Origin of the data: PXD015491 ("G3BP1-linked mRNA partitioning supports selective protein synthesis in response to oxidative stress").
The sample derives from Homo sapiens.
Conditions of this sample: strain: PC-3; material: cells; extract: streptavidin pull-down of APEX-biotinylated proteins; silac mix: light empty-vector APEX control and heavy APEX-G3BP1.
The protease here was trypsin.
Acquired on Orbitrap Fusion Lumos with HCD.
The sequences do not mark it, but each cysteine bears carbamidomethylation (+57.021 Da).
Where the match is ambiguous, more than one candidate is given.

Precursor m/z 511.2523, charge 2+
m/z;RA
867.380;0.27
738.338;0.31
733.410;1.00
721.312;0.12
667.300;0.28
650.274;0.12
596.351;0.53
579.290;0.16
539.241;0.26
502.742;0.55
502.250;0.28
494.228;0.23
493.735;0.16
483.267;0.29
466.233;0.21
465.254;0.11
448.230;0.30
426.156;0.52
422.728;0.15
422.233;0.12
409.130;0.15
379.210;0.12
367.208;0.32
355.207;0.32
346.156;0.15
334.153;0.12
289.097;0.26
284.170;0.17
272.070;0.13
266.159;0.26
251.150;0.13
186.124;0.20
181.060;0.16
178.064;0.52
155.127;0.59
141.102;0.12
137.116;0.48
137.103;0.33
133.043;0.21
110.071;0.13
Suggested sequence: CQHLQAEK(+8), probability 99%
PTMs: a heavy SILAC label on K8
Molecular formula: C35[13C]6H68N12[15N]2O14S
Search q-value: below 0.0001
Source protein: Myosin-9 (MYH9, P35579)
Explained peaks: imm. H (110.071); a1 (133.043); y1-H2O (137.116); y1 (155.127); internal-HL (251.150); y2-H2O (266.159); b2-NH3 (272.070); y2 (284.170); b2 (289.097); b5++ (334.153); y3 (355.207); y6++ (367.208); internal-QHL (379.210); b3-NH3 (409.130); y7-H2O++ (422.233); y7-NH3++ (422.728); b3 (426.156); y4-H2O (465.254); y4 (483.267); precursor-H2O++ (502.250); precursor-NH3++ (502.742); b4 (539.241); y5 (596.351); b5-NH3 (650.274); b5 (667.300); b6-NH3 (721.312); y6 (733.410); b6 (738.338); b7 (867.380)